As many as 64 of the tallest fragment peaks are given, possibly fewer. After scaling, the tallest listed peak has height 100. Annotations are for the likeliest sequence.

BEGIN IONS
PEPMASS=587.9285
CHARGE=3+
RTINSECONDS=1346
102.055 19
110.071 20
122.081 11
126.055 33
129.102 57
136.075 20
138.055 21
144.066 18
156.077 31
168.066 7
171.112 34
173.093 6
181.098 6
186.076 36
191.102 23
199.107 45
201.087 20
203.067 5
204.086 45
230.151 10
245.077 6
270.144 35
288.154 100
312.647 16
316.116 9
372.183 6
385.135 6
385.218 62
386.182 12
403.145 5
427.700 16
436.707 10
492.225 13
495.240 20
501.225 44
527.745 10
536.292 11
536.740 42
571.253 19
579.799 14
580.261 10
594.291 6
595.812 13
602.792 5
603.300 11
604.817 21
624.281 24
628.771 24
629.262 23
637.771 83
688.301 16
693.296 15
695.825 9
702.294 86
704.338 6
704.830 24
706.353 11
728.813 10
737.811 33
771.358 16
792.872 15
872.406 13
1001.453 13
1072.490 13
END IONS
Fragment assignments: {"191.102": "y2", "288.154": "y3", "495.240": "b4", "624.281": "b5", "312.647": "b5²⁺", "771.358": "b6", "386.182": "b6²⁺", "872.406": "b7", "436.707": "b7²⁺", "1001.453": "b8", "501.225": "b8²⁺", "1072.490": "b9", "536.740": "b9²⁺", "580.261": "b10²⁺", "637.771": "b11²⁺", "702.294": "b12²⁺", "737.811": "b13²⁺", "173.093": "y2-H2O", "270.144": "y3-H2O", "427.700": "b7-H2O²⁺", "492.225": "b8-H2O²⁺", "527.745": "b9-H2O²⁺", "571.253": "b10-H2O²⁺", "628.771": "b11-H2O²⁺", "629.262": "b11-NH3²⁺", "693.296": "b12-H2O²⁺", "728.813": "b13-H2O²⁺", "171.112": "int. PT-CO", "181.098": "int. PT-H2O", "199.107": "int. PT", "201.087": "int. EA", "203.067": "int. SD", "245.077": "int. DE", "316.116": "int. DEA", "403.145": "int. EASD", "102.055": "imm E", "110.071": "imm H"}
Putative peptide: RNSHEFTEASDEAPTA
Estimated confidence: high, 99%
Other possibilities: -
Modifications: none
Matched intensity: 63%
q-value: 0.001
Protein match: Allergen Cr-PI (LOC103514781, A0A1S4EI64)
Residues: 837-852
Taxon: Diaphorina citri
Observed mass: 1760.764 Da
Residues whose order the peaks leave open: R1-H4, T15-A16

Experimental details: Sampled organism(s): Diaphorina citri. The peptides under study were measured in the absence of a protease digestion step. The instrument used was Orbitrap Fusion Lumos.